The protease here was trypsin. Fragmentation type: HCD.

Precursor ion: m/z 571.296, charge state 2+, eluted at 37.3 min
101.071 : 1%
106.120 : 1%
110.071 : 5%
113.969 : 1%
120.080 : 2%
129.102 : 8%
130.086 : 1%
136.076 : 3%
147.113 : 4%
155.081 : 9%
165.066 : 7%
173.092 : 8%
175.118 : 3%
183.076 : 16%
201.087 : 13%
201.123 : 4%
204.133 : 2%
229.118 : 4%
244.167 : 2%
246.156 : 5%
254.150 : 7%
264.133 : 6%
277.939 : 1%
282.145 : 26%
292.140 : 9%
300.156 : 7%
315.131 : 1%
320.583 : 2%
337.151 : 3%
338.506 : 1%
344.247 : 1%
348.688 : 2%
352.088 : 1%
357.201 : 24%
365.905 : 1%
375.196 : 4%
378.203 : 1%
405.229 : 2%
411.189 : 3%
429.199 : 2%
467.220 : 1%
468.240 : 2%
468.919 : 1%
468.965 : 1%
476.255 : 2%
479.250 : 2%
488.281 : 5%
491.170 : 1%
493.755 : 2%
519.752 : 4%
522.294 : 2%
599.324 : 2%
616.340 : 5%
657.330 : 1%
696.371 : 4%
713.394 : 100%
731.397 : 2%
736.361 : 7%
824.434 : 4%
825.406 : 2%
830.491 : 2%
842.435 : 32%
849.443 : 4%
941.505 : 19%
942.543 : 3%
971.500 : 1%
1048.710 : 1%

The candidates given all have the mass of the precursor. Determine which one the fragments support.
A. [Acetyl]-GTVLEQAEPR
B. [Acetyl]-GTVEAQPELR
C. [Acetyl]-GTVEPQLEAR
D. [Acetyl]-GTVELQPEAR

C, namely [Acetyl]-GTVEPQLEAR.

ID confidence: 0.99
Identified fragments: 175.118 [y1+] | 246.156 [y2+] | 375.196 [y3+] | 488.281 [y4+] | 616.340 [y5+] | 713.394 [y6+] | 357.201 [y6++] | 842.435 [y7+] | 941.505 [y8+] | 201.087 [b2+] | 300.156 [b3+] | 429.199 [b4+] | 696.371 [y6-NH3+] | 348.688 [y6-NH3++] | 825.406 [y7-NH3+] | 183.076 [b2-H2O+] | 282.145 [b3-H2O+] | 411.189 [b4-H2O+] | 173.092 [a2+] | 201.123 [int TV] | 229.118 [int VE] | 101.071 [immonium Q]